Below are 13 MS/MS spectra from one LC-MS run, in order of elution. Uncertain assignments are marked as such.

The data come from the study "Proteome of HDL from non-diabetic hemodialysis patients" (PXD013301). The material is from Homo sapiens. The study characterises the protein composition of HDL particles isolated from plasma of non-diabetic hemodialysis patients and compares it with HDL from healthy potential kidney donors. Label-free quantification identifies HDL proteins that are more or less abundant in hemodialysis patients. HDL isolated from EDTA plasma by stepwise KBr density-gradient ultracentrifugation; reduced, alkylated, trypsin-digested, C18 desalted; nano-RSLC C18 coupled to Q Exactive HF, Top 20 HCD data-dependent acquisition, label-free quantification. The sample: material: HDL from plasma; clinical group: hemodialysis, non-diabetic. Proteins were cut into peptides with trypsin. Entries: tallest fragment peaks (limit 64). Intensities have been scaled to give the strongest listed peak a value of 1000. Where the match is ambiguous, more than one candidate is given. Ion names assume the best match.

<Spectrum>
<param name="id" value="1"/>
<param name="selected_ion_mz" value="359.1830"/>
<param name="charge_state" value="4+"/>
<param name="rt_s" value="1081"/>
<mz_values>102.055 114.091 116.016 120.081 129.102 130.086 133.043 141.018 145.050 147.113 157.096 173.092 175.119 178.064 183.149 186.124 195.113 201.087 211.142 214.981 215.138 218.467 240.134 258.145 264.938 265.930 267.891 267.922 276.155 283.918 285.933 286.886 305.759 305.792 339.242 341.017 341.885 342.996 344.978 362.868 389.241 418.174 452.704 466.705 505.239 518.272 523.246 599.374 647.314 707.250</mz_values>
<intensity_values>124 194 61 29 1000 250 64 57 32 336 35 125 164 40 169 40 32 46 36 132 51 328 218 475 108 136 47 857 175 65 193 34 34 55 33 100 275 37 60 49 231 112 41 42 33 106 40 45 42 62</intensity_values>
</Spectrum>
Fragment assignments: 147.113 = y1 | 276.155 = y2 | 389.241 = y3 | 599.374 = y5 | 258.145 = b2 | 418.174 = b3 | 707.250 = b5 | 466.705 = b7(2+) | 523.246 = b8(2+) | 129.102 = y1-H2O | 130.086 = y1-NH3 | 240.134 = b2-H2O | 339.242 = internal-KPL | 102.055 = imm E | 133.043 = imm C(cam)
Rank 1: KEC[Carbamidomethyl]C[Carbamidomethyl]EKPLLEK
Estimated probability: 0.99
Modifications: carbamidomethylation on C3 and carbamidomethylation on C4
Mass error: -1.8 ppm
Bonds covered: 8 of 10
Source protein: Albumin (ALB, P02768)
Protein positions: 300-310
Peptide ends: one end was not made by the enzyme
Residues the ladder does not order: K1-E2, C4-E5

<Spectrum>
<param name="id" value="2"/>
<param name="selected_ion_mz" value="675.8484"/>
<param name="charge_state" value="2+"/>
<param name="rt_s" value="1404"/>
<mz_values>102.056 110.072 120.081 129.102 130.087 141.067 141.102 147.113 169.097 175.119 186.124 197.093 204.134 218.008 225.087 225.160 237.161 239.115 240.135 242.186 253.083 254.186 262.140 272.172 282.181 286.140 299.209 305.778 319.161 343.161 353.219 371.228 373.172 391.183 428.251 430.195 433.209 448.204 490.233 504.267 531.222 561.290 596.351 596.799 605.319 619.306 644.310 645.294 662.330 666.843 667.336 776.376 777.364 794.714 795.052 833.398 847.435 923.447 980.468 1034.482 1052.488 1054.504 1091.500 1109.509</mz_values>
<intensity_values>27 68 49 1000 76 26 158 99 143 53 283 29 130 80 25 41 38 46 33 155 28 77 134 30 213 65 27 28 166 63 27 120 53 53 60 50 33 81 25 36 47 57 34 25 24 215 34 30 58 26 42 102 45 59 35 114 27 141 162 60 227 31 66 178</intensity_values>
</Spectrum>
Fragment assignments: 147.113 = y1 | 262.140 = y2 | 448.204 = y3 | 561.290 = y4 | 662.330 = y5 | 776.376 = y6 | 833.398 = y7 | 980.468 = y8 | 1109.509 = y9 | 619.306 = y10(2+) | 242.186 = b2 | 371.228 = b3 | 129.102 = y1-H2O | 130.087 = y1-NH3 | 430.195 = y3-H2O | 1091.500 = y9-H2O | 225.160 = b2-NH3 | 353.219 = b3-H2O | 666.843 = prec-H2O(2+) | 667.336 = prec-NH3(2+) | 102.056 = imm E | 120.081 = imm F
Rank 1: LKEFGNTLE[Carbamidomethyl]DK
Estimated probability: 0.35
Close rivals: LKEFGNTLED[Carbamidomethyl]K 0.25

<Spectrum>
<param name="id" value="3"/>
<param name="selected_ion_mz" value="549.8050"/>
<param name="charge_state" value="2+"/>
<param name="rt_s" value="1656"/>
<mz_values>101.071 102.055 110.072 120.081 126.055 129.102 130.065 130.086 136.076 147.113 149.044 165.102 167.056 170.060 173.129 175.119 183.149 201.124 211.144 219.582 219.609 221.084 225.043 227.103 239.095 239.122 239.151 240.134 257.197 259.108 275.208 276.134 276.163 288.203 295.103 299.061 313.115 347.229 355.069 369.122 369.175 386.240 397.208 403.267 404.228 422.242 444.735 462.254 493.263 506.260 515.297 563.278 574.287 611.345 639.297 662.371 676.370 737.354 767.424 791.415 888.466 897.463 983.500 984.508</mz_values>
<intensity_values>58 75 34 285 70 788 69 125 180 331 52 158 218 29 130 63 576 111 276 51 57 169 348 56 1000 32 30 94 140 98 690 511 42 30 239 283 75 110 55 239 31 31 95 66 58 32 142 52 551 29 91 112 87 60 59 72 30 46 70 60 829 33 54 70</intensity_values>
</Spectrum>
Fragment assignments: 147.113 = y1 | 347.229 = y3 | 462.254 = y4 | 662.371 = y6 | 791.415 = y7 | 888.466 = y8 | 444.735 = y8(2+) | 493.263 = y9(2+) | 211.144 = b2 | 129.102 = y1-H2O | 130.086 = y1-NH3 | 183.149 = a2 | 639.297 = internal-PPETVD | 102.055 = imm E
Rank 1: LPPETVDSLK
Estimated probability: 0.99
Modifications: none
Mass error: -1.3 ppm
Bonds covered: 7 of 9
Source protein: Apolipoprotein D (APOD, P05090)
Protein positions: 155-164
Peptide ends: one end was not made by the enzyme
Residues the ladder does not order: T5-V6, S8-L9

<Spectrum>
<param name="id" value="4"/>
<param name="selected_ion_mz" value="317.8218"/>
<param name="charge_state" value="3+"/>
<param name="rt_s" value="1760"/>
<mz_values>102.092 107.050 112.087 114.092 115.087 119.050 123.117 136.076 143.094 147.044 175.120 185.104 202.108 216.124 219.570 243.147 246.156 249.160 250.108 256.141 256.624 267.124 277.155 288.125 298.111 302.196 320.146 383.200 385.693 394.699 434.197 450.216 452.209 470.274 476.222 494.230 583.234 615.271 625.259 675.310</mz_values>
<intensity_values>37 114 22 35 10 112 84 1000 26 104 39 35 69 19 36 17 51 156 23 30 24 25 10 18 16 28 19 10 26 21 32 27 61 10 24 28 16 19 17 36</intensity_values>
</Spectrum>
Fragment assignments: 175.120 = y1 | 246.156 = y2 | 256.624 = y4(2+) | 675.310 = y5 | 394.699 = y6(2+) | 277.155 = b2 | 494.230 = y4-H2O | 385.693 = y6-H2O(2+) | 249.160 = a2 | 112.087 = imm R-NH3 | 136.076 = imm Y
Rank 1: YLYEIAR with an aluminium ion in place of three protons (+23.958 Da); the site is not settled
Estimated probability: 0.60

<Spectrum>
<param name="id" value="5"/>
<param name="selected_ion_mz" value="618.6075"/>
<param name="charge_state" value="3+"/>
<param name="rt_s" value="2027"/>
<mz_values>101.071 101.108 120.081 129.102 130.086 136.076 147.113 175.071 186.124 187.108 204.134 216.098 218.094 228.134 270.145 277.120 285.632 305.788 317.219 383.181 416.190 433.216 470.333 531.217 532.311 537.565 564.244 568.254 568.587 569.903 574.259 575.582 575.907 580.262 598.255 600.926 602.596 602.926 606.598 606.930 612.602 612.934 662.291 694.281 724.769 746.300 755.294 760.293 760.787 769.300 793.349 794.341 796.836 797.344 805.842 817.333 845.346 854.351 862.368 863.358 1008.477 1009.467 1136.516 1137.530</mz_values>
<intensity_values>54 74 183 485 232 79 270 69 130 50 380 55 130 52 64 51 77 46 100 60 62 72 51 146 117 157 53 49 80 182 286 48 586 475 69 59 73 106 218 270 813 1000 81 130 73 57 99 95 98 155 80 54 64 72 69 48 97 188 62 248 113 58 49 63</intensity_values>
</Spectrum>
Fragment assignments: 147.113 = y1 | 204.134 = y2 | 317.219 = y3 | 532.311 = y6 | 580.262 = y16(3+) | 416.190 = b4 | 531.217 = b5 | 694.281 = b6 | 793.349 = b7 | 769.300 = b14(2+) | 854.351 = b16(2+) | 129.102 = y1-H2O | 130.086 = y1-NH3 | 186.124 = y2-H2O | 187.108 = y2-NH3 | 862.368 = b8-H2O | 863.358 = b8-NH3 | 760.293 = b14-H2O(2+) | 760.787 = b14-NH3(2+) | 817.333 = b15-NH3(2+) | 845.346 = b16-H2O(2+) | 175.071 = a2 | 612.602 = prec-H2O(3+) | 612.934 = prec-NH3(3+) | 216.098 = internal-SQ | 101.071 = imm Q | 101.108 = imm K | 120.081 = imm F | 136.076 = imm Y
Rank 1: DSGRDYVSQFEGSALGK + a potassium ion in place of a proton (+37.956 Da) (site open)
Estimated probability: 0.90
Source protein: Apolipoprotein A-I (APOA1, P02647)
Protein positions: 48-64

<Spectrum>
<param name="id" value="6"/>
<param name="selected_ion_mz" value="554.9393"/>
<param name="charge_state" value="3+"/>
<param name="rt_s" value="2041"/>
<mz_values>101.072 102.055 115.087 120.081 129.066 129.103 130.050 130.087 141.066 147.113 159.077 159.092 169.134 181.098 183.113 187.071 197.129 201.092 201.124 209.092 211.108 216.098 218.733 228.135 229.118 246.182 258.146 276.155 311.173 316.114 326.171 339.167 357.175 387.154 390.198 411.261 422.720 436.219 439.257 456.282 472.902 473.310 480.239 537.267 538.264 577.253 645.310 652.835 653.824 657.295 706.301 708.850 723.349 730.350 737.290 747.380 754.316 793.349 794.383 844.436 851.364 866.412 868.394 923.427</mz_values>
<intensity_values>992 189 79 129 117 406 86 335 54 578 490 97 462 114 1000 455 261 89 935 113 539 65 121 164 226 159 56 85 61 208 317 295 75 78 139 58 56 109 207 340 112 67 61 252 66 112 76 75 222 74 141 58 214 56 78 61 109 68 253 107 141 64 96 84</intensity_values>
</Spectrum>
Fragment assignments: 147.113 = y1 | 246.182 = y2 | 473.310 = y4 | 747.380 = y6 | 844.436 = y7 | 422.720 = y7(2+) | 653.824 = y11(2+) | 229.118 = b2 | 357.175 = b3 | 706.301 = b6 | 129.103 = y1-H2O | 130.087 = y1-NH3 | 456.282 = y4-NH3 | 730.350 = y6-NH3 | 645.310 = y11-NH3(2+) | 708.850 = y12-H2O(2+) | 211.108 = b2-H2O | 339.167 = b3-H2O | 436.219 = b4-H2O | 102.055 = a1 | 201.124 = a2 | 101.072 = imm Q
Rank 1: EVQPVELPNC[Carbamidomethyl]NLVK + an aluminium ion in place of three protons (+23.958 Da) (site open)
Estimated probability: 0.90
Source protein: Serum paraoxonase/arylesterase 1 (PON1, P27169)
Protein positions: 33-46

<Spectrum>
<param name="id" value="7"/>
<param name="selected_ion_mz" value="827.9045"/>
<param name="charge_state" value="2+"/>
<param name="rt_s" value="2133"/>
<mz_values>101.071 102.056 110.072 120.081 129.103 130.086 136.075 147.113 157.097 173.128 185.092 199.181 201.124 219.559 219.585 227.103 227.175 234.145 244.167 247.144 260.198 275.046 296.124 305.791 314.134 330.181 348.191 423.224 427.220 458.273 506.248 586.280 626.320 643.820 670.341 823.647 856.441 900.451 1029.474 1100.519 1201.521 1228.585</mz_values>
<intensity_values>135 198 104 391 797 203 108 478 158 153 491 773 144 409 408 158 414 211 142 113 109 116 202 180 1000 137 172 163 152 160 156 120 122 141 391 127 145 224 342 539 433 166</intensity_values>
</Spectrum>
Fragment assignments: 147.113 = y1 | 423.224 = y3 | 586.280 = y4 | 900.451 = y7 | 1029.474 = y8 | 1100.519 = y9 | 1228.585 = y10 | 185.092 = b2 | 314.134 = b3 | 427.220 = b4 | 626.320 = b6 | 129.103 = y1-H2O | 130.086 = y1-NH3 | 506.248 = y8-H2O(2+) | 296.124 = b3-H2O | 157.097 = a2 | 227.103 = internal-PE | 101.071 = imm Q | 102.056 = imm E | 120.081 = imm F | 136.075 = imm Y
Rank 1: SPELQAEAKS[Formyl]YFEK
Estimated probability: 0.65
Close rivals: SPELQAEAK[Formyl]SYFEK 0.25
Source protein: Apolipoprotein A-II (APOA2, P02652)
Protein positions: 54-67

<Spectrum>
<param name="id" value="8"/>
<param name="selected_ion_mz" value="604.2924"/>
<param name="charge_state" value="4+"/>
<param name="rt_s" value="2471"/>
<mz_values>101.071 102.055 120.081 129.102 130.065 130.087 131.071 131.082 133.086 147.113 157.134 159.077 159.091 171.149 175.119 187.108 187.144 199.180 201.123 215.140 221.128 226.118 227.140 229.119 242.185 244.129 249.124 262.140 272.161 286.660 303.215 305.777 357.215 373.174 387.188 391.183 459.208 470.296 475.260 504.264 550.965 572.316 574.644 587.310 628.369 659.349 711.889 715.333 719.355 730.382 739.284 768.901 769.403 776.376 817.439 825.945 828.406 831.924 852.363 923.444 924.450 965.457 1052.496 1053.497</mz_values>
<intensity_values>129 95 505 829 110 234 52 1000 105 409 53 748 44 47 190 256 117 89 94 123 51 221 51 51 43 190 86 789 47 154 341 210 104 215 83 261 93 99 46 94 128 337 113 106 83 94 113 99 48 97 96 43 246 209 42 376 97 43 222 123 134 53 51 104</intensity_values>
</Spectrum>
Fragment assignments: 175.119 = y1 | 303.215 = y2 | 475.260 = y4 | 159.091 = y4(3+) | 572.316 = y5 | 286.660 = y5(2+) | 659.349 = y6 | 730.382 = y7 | 244.129 = b2 | 739.284 = b6 | 852.363 = b7 | 965.457 = b8 | 226.118 = b2-H2O | 719.355 = b12-NH3(2+) | 776.376 = b13-H2O(2+) | 101.071 = imm Q | 102.055 = imm E | 120.081 = imm F
Rank 1: DKDQEVLLQTFLDDASPGDKR, carrying an aluminium ion in place of three protons (+23.958 Da) at an undetermined site
Estimated probability: 0.90
Source protein: Apolipoprotein B-100 (APOB, P04114)
Protein positions: 538-558

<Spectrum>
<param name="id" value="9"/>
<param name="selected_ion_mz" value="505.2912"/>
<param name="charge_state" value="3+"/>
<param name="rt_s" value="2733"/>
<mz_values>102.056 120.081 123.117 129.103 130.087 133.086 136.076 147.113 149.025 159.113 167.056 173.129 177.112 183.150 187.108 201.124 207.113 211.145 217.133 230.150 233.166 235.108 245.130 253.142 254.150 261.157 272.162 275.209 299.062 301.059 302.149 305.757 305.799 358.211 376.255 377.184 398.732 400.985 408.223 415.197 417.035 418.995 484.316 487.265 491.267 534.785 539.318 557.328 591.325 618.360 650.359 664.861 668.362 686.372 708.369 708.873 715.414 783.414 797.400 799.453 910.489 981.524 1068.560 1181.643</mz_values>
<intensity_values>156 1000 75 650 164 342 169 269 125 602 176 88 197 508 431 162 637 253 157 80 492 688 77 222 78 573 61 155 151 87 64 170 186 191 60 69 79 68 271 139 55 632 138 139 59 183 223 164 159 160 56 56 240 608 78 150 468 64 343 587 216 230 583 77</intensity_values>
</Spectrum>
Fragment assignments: 147.113 = y1 | 261.157 = y3 | 408.223 = y4 | 253.142 = y5(2+) | 618.360 = y6 | 715.414 = y7 | 358.211 = y7(2+) | 557.328 = b5 | 686.372 = b6 | 799.453 = b7 | 129.103 = y1-H2O | 130.087 = y1-NH3 | 187.108 = y2-NH3 | 539.318 = b5-H2O | 668.362 = b6-H2O | 302.149 = internal-PFG | 484.316 = internal-LKIE | 102.056 = imm E | 120.081 = imm F
Rank 1: N[Deamidated]SLKIEIPLPFGGK
Estimated probability: 0.98
Modifications: deamidation on N1
Mass error: -2.2 ppm
Bonds covered: 8 of 13
Source protein: Apolipoprotein B-100 (APOB, P04114)
Protein positions: 1292-1305
Residues the ladder does not order: N1-I5

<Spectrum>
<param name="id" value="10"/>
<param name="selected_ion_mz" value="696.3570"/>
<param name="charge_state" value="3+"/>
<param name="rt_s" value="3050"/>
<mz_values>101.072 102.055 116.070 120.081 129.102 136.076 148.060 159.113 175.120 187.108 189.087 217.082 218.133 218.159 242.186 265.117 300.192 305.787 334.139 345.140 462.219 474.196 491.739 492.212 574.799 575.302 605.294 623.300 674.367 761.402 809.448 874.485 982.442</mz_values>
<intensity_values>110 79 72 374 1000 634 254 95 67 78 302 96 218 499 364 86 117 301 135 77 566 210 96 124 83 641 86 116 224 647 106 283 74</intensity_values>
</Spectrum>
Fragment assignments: 148.060 = y1 | 462.219 = y4 | 575.302 = y5 | 674.367 = y6 | 761.402 = y7 | 874.485 = y8 | 189.087 = b2 | 623.300 = b6 | 334.139 = b3-H2O | 492.212 = b5-H2O | 605.294 = b6-H2O | 159.113 = internal-SV-CO | 187.108 = internal-SV | 217.082 = internal-TD | 242.186 = internal-LK | 265.117 = internal-TY | 300.192 = internal-VLS | 345.140 = internal-TDQ | 101.072 = imm Q | 102.055 = imm E | 120.081 = imm F | 136.076 = imm Y
Rank 1: STYTGIFTDQVLSVLKGEE
Estimated probability: 0.90
Modifications: none
Mass error: +1.0 ppm
Bonds covered: 8 of 18
Source protein: Apolipoprotein C-II (APOC2, P02655)
Protein positions: 83-101
Peptide ends: one end was not made by the enzyme
Residues the ladder does not order: S1-T2, Y3-I6, F7-V11, K16-E18

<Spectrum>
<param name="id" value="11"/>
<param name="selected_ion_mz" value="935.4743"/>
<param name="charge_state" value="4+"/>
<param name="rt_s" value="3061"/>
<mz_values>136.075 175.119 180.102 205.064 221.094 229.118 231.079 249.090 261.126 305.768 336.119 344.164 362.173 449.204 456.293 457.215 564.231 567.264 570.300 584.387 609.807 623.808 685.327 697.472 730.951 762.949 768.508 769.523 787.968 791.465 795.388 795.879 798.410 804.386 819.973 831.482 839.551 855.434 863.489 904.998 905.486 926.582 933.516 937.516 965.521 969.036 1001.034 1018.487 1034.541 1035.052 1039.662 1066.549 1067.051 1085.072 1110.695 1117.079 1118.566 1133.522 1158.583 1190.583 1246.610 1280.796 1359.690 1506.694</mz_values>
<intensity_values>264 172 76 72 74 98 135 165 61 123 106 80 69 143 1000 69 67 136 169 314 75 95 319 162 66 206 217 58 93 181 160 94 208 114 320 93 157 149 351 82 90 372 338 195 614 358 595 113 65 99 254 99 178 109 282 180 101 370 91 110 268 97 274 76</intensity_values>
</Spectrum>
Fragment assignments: 175.119 = y1 | 456.293 = y4 | 584.387 = y5 | 697.472 = y6 | 768.508 = y7 | 839.551 = y8 | 926.582 = y9 | 1039.662 = y10 | 1110.695 = y11 | 1280.796 = y13 | 965.521 = y20(2+) | 1001.034 = y21(2+) | 1066.549 = y22(2+) | 1117.079 = y23(2+) | 1190.583 = y24(2+) | 1118.566 = y33(3+) | 457.215 = b5 | 570.300 = b6 | 685.327 = b7 | 798.410 = b8 | 855.434 = b9 | 1018.487 = b10 | 1133.522 = b11 | 567.264 = b11(2+) | 1246.610 = b12 | 623.808 = b12(2+) | 1359.690 = b13 | 804.386 = b15(2+) | 795.388 = b15-H2O(2+) | 795.879 = b15-NH3(2+) | 221.094 = internal-GY | 229.118 = internal-ID | 231.079 = internal-M[Oxidation]T-H2O | 249.090 = internal-M[Oxidation]T | 261.126 = internal-LM[Oxidation] | 336.119 = internal-GYD | 344.164 = internal-LM[Oxidation]T-H2O | 362.173 = internal-LM[Oxidation]T | 449.204 = internal-DLGY | 136.075 = imm Y | 1067.051 = y22(2+) M+1
Rank 1: GRDGAIDLGYDLLM[Oxidation]TMAGMSGGPM[Dioxidation]GLAISAALKPALR
Estimated probability: 0.40
Close rivals: GRDGAIDLGYDLLM[Oxidation]TMAGM[Dioxidation]SGGPMGLAISAALKPALR 0.30; GRDGAIDLGYDLLMTMAGM[Dioxidation]SGGPM[Oxidation]GLAISAALKPALR 0.10
Source protein: Apolipoprotein F (APOF, Q13790)
Protein positions: 214-250

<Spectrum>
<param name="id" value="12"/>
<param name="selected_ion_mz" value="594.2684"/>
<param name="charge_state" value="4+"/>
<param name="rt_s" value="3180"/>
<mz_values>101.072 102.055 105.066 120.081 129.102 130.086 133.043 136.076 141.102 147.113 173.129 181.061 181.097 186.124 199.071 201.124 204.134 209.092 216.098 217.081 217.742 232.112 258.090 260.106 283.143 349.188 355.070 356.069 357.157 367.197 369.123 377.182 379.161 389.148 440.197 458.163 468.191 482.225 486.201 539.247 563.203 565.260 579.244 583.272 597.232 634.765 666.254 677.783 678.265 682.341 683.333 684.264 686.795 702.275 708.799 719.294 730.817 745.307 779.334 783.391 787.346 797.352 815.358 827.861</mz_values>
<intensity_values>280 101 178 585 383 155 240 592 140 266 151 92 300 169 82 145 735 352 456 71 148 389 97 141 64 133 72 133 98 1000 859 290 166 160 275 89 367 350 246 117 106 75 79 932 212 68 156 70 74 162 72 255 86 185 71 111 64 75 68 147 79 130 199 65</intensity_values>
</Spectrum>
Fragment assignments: -
Rank 1: not identified

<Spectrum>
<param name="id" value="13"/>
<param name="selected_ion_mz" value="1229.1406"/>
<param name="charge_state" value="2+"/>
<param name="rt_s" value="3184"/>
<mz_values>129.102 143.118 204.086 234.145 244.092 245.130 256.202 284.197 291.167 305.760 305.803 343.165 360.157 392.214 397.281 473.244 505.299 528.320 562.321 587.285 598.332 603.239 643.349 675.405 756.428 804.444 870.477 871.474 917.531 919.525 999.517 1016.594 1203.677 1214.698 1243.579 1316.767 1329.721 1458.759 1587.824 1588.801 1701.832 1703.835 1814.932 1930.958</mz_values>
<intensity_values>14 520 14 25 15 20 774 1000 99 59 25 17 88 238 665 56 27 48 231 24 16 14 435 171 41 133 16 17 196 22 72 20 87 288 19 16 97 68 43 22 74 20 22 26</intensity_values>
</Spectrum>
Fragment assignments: 234.145 = y2 | 291.167 = y3 | 392.214 = y4 | 505.299 = y5 | 562.321 = y6 | 675.405 = y7 | 804.444 = y8 | 917.531 = y9 | 1016.594 = y10 | 1214.698 = y12 | 1329.721 = y13 | 1458.759 = y14 | 1587.824 = y15 | 1701.832 = y16 | 1814.932 = y17 | 284.197 = b2 | 397.281 = b3 | 528.320 = b4 | 643.349 = b5 | 756.428 = b6 | 870.477 = b7 | 999.517 = b8 | 1243.579 = b10 | 129.102 = y1-H2O | 143.118 = a1 | 256.202 = a2 | 244.092 = internal-NE | 245.130 = internal-LM | 360.157 = internal-LMD | 473.244 = internal-LLMD | 871.474 = b7 M+1
Rank 1: [Carbamidomethyl]-ILLMDLNEEDPTVLELGITGSK
Estimated probability: 0.75